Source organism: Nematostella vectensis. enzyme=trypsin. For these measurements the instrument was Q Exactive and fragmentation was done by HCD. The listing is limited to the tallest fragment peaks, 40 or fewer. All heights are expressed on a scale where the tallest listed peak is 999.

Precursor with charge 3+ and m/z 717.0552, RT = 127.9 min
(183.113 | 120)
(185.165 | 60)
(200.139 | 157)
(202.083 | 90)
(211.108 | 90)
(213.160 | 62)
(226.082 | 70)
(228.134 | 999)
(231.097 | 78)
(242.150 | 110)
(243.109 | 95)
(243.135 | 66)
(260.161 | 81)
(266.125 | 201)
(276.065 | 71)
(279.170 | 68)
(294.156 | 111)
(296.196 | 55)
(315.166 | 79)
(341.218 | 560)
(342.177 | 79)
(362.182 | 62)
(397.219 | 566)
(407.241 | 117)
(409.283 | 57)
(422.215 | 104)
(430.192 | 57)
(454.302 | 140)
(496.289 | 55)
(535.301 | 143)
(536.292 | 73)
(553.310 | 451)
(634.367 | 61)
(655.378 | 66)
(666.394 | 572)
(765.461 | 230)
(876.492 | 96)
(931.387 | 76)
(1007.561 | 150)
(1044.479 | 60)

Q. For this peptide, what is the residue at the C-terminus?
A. Leucine or isoleucine, symbol L/I.

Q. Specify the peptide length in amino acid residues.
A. Peptide length = 19 residues.

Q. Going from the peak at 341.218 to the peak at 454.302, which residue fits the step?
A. They sit 113.084 apart, and that matches leucine or isoleucine (L/I) (residue mass 113.084).

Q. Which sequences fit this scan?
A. LNIISNLDC(cam)VNQVIGVHQL
ID confidence: 0.99

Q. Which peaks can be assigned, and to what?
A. 185.17 internal VI-CO, 200.14 a(2), 202.08 internal SN, 211.11 b(2)-NH3, 213.16 internal VI, 228.13 b(2), 242.15 y(2)-H2O, 243.11 internal NQ, 243.14 y(2)-NH3, 260.16 y(2), 266.13 internal HQ, 276.07 internal DC(cam), 294.16 internal GVH, 315.17 internal ISN, 341.22 b(3), 342.18 internal VNQ, 397.22 y(3), 407.24 internal IGVH, 422.22 internal GVHQ, 430.19 internal SNLD, 454.30 b(4), 496.29 y(4), 553.31 y(5), 655.38 b(6), 666.39 y(6), 765.46 y(7), 876.49 y(8)-NH3, 1007.56 y(9)

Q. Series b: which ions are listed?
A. b2, b3, b4 and b6.

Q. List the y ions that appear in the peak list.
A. y2, y3, y4, y5, y6, y7 and y9.

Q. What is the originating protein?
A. Phosphatase PP2A regulatory subunit A/Splicing factor 3B subunit 1-like HEAT repeat domain-containing protein (NEMVEDRAFT_v1g237453, A7SRI7), residues 382 to 400.

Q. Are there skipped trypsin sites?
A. None.